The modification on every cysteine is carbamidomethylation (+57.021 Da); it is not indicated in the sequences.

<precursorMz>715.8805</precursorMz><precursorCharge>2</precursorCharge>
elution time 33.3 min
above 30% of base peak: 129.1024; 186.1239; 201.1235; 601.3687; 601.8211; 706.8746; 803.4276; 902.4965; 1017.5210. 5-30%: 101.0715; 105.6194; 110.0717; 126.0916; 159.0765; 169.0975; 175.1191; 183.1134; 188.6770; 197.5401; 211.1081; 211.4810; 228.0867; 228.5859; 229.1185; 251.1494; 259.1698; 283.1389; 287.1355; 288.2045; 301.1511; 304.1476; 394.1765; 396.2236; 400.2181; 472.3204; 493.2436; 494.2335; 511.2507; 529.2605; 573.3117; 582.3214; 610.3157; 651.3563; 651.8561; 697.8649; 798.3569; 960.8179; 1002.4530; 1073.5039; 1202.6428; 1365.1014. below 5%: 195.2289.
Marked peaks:
y1 +R	175.1191
y2 +L	288.2045
y3 +K[Propionyl]	472.3204
y4 +E	601.3687
y6 +SD	803.4276
y7 +V	902.4965
y8 +D	1017.5210
y9^2 +K	573.3117
y10 +G	1202.6428
y10^2	601.8211
y11^2 +V	651.3563
b2 +EV	229.1185
b5 +GKD	529.2605
b2-H2O	211.1081
b4-H2O	396.2236
b5-H2O	511.2507
b6-H2O	610.3157
a2	201.1235
precursor-H2O^2	706.8746
GK internal	186.1239
GKD internal	301.1511
VGKD internal	400.2181
y11^2 isotope	651.8561
Peptide call: EVGKDVSDEK[Propionyl]LR (90%)
Elemental formula: C60H103N17O23; Theoretical neutral mass: 1429.7413 Da; Backbone bonds with an ion: 10 of 11; Taxon: Mus musculus

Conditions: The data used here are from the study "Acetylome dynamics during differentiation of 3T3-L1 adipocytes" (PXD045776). Origin (species): Mus musculus. Recorded for this sample: strain: 3T3-L1; material: differentiating adipocyte cells; extract: acetyl-lysine peptide immunoaffinity enrichment. Enzyme used for proteolysis: trypsin. Data acquired on Q Exactive HF.